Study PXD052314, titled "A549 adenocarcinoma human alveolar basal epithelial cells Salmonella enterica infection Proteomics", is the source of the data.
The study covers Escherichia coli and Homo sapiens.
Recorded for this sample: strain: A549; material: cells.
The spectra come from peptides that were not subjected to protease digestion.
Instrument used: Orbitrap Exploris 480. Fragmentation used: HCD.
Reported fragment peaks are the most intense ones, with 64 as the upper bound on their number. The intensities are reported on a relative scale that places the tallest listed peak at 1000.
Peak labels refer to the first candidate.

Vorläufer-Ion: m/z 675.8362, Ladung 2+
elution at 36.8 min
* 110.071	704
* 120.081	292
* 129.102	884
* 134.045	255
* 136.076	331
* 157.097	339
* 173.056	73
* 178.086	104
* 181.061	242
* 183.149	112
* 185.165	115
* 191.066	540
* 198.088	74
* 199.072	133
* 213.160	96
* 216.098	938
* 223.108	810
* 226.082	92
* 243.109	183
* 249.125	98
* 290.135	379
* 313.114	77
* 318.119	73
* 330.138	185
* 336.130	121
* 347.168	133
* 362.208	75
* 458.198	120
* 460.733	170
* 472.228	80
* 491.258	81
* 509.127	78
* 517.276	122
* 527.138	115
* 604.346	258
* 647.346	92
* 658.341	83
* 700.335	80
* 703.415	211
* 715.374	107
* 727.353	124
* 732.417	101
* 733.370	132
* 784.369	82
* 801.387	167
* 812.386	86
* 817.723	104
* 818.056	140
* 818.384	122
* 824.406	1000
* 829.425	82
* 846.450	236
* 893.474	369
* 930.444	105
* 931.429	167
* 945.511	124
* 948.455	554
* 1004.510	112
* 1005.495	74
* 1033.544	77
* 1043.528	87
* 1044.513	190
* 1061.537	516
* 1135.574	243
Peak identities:
  120.081 imm(F)
  129.102 int VG-CO
  134.045 y1
  157.097 int VG
  173.056 y2-H2O
  185.165 int IV-CO
  191.066 y2
  198.088 b2-H2O
  199.072 b2-NH3
  213.160 int IV
  216.098 b2
  243.109 int QN
  249.125 int TF
  290.135 y3
  313.114 b3-NH3
  330.138 b3
  362.208 int TFI
  458.198 b4
  700.335 b7
  801.387 b8
  893.474 y9
  930.444 b9-H2O
  931.429 b9-NH3
  948.455 b9
  1004.510 y10-NH3
  1033.544 a10
  1043.528 b10-H2O
  1044.513 b10-NH3
  1061.537 b10
  1135.574 y11
Proposed peptide: SQNQGGKTFIVGD
Reliability: confident
PTMs: none | Molecular formula: C57H91N17O21 | Calculated monoisotopic mass: 1349.6575 Da | Error: +0.2 ppm | Explained intensity: 54% | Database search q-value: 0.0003 | Source protein: Glutathione S-transferase P (GSTP1, P09211) | Location: 135-147 | Species: Homo sapiens | Precursor neutral mass: 1349.658 Da | Order not fixed by the main ion series: S1-Q2, G5-K7